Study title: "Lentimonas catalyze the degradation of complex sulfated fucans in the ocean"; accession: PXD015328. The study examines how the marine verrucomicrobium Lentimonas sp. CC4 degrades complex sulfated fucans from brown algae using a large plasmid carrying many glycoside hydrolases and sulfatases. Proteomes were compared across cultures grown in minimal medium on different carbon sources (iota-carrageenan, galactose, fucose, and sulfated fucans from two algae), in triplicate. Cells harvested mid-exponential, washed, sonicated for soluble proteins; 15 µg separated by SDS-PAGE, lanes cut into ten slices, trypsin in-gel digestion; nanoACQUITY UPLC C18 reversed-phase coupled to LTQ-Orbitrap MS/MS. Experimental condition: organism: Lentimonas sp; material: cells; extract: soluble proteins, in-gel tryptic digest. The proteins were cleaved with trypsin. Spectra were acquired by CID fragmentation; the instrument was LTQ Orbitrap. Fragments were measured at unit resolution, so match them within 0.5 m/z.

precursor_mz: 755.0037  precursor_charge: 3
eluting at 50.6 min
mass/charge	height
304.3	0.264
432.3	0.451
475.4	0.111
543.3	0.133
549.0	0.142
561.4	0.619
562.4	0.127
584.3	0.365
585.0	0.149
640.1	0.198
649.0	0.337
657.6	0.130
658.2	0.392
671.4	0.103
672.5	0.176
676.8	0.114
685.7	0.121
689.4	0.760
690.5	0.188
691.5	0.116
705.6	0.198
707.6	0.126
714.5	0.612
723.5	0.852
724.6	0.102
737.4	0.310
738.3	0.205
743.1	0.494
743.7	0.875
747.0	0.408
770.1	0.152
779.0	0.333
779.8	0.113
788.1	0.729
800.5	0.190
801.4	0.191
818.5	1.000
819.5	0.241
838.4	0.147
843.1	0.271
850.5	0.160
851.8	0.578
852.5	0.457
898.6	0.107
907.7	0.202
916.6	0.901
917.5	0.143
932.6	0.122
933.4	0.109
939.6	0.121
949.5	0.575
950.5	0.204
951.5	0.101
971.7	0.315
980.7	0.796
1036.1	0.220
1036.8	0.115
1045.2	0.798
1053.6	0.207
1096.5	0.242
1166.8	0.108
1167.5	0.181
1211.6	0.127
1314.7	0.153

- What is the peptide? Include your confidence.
  #1 LGEVHDGAATTDFMEQEQER (99%)

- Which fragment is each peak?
  m/z 304.3: y2
m/z 432.3: y3
m/z 475.4: y7^2
m/z 543.3: y4-H2O
m/z 549.0: y8^2
m/z 561.4: y4
m/z 562.4: y4 isotope
m/z 584.3: b12^2
m/z 658.2: b13^2
m/z 671.4: y5-H2O
m/z 689.4: y5
m/z 690.5: y5 isotope
m/z 707.6: y11^2
m/z 714.5: b14-H2O^2
m/z 723.5: b14^2
m/z 743.1: y12^2
m/z 788.1: b15^2
m/z 800.5: y6-H2O
m/z 801.4: y6-NH3
m/z 818.5: y6
m/z 819.5: y6 isotope
m/z 843.1: b16-H2O^2
m/z 850.5: b9
m/z 851.8: b16^2
m/z 907.7: b17-H2O^2
m/z 916.6: b17^2
m/z 949.5: y7
m/z 950.5: y7 isotope
m/z 971.7: b18-H2O^2
m/z 980.7: b18^2
m/z 1036.1: b19-H2O^2
m/z 1045.2: b19^2
m/z 1096.5: y8
m/z 1167.5: b12
m/z 1211.6: y9
m/z 1314.7: b13

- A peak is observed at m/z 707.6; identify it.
  The peak at m/z 707.6 is assigned to y11^2, which represents the last 11 residues (TTDFMEQEQER), charge 2+.

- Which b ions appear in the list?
  b9, b12, b13, b14, b15, b16, b17, b18 and b19.